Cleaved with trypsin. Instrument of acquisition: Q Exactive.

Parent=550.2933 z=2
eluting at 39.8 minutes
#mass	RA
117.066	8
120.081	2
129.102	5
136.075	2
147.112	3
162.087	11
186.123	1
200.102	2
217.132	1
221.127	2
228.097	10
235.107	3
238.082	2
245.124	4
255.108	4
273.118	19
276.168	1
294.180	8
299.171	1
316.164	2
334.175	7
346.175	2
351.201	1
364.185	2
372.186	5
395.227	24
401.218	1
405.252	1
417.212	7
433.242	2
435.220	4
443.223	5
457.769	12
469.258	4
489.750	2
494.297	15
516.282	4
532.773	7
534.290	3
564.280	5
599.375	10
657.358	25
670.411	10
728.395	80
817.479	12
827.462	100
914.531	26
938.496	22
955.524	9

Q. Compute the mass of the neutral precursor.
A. Mass (neutral) 1098.572 Da, computed as (m/z − 1.00728) × 2.

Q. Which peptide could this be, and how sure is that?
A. [Carbamidomethyl]-SQVAYVTFK (0.90)

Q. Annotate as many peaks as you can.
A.
117.07 a1
120.08 imm(F)
129.10 y1-H2O
136.08 imm(Y)
147.11 y1
235.11 internal AY
245.12 a2
255.11 b2-H2O
273.12 b2
276.17 y2-H2O
294.18 y2
299.17 internal QVA
334.18 internal VAY
346.18 internal YVT-H2O
364.19 internal YVT
372.19 b3
395.23 y3
433.24 internal VAYV
435.22 internal AYVT
443.22 b4
469.26 y8-H2O++
494.30 y4
657.36 y5
728.40 y6
827.46 y7
938.50 y8-NH3
955.52 y8

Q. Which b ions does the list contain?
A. b2, b3 and b4.

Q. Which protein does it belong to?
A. RRM domain-containing protein (KY290_030264, A0ABQ7UN42), residues 42 to 50 (shared; other genes: 1).